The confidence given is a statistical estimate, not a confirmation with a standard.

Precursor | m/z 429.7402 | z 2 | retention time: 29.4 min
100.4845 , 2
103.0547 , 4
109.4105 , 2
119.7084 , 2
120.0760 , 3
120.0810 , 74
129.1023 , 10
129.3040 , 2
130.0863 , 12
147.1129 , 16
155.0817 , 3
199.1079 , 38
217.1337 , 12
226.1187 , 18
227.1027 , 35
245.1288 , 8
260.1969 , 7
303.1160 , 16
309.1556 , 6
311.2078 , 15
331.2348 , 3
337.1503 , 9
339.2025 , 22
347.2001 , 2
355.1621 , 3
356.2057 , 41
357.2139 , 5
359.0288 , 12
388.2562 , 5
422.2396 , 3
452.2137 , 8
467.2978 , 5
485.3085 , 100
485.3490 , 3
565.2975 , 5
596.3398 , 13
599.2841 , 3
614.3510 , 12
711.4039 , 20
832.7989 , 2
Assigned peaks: 120.0810 imm F, 129.1023 y1-H2O, 130.0863 y1-NH3, 147.1129 y1, 155.0817 int(PG), 199.1079 int(PE-CO), 217.1337 a2, 226.1187 int(PGA), 227.1027 int(PE), 245.1288 b2, 260.1969 y2, 331.2348 y3, 339.2025 int(PGAI), 347.2001 y7-H2O 2+, 355.1621 int(EPGA), 356.2057 y7 2+, 388.2562 y4, 452.2137 int(PEPGA), 485.3085 y5, 565.2975 int(PEPGAI), 596.3398 y6-H2O, 599.2841 b6, 614.3510 y6, 711.4039 y7
Peptide candidates:
  FPEPGAIK - confident
Modifications: none; Chemical formula: C41H63N9O11; Calculated mass: 857.4647 Da; Intensity explained: 84%; Backbone bonds with an ion: 7 of 7; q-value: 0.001; Taxon: Homo sapiens; Precursor neutral mass: 857.466 Da; Stretches of unproven order: none

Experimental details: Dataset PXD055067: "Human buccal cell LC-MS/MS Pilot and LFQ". The sample is from Homo sapiens. The proteins had been digested by trypsin. Spectra from Q Exactive HF-X, fragmentation method HCD.